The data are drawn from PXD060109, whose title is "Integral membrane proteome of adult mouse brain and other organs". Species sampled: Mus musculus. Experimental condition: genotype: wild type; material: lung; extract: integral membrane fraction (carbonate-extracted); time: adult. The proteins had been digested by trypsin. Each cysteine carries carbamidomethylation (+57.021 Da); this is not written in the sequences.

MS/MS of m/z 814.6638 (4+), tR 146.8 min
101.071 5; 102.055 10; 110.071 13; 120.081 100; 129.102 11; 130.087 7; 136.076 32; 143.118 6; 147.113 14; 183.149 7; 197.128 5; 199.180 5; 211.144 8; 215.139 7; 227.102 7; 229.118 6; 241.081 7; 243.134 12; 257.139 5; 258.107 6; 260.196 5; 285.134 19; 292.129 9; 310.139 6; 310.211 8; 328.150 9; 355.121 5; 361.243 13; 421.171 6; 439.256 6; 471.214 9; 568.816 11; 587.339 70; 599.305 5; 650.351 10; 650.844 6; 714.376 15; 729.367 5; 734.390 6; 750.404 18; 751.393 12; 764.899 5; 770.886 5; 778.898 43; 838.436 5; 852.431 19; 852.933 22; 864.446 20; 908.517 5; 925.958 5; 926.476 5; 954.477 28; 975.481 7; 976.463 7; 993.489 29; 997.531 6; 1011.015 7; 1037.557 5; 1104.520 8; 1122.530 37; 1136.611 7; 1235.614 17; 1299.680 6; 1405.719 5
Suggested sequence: HFWKPLVEVYQEFFGLLEENYPETLK - 99%
Mods: none
Molecular formula: C158H223N33O42
Monoisotopic mass: 3254.6328 Da
Bond coverage: 21 of 25
Source protein: SEC14-like 3 (S. cerevisiae) (Sec14l3, Q5SQ27)
Position in protein: 162-187
Protein's organism: Mus musculus
Order taken from the database: H1-F2, P5-V7, P22-E23
Peak assignments:
101.071 5 = Q immonium; 102.055 10 = E immonium; 110.071 13 = H immonium; 120.081 100 = F immonium; 129.102 11 = y1-H2O; 130.087 7 = y1-NH3; 136.076 32 = Y immonium; 143.118 6 = ?; 147.113 14 = y1; 183.149 7 = int(PL-CO); 197.128 5 = int(TL-H2O); 199.180 5 = ?; 211.144 8 = int(PL); 215.139 7 = int(TL); 227.102 7 = int(PE); 229.118 6 = int(VE); 241.081 7 = ?; 243.134 12 = int(LE); 257.139 5 = a2; 258.107 6 = int(QE); 260.196 5 = y2; 285.134 19 = b2; 292.129 9 = int(YQ); 310.139 6 = int(PET-H2O); 310.211 8 = int(PLV); 328.150 9 = int(PET); 355.121 5 = ?; 361.243 13 = y3; 421.171 6 = int(YQE); 439.256 6 = int(PLVE); 471.214 9 = b3; 568.816 11 = b9(2+); 587.339 70 = y5; 599.305 5 = b4; 650.351 10 = b10(2+); 650.844 6 = ?; 714.376 15 = b11(2+); 729.367 5 = ?; 734.390 6 = ?; 750.404 18 = y6; 751.393 12 = ?; 764.899 5 = ?; 770.886 5 = ?; 778.898 43 = b12(2+); 838.436 5 = ?; 852.431 19 = b13(2+); 852.933 22 = b13(2+) M+1; 864.446 20 = y7; 908.517 5 = b7; 925.958 5 = b14(2+); 926.476 5 = ?; 954.477 28 = b15(2+); 975.481 7 = y8-H2O; 976.463 7 = y8-NH3; 993.489 29 = y8; 997.531 6 = ?; 1011.015 7 = b16(2+); 1037.557 5 = b8; 1104.520 8 = y9-H2O; 1122.530 37 = y9; 1136.611 7 = ?; 1235.614 17 = y10; 1299.680 6 = b10; 1405.719 5 = y12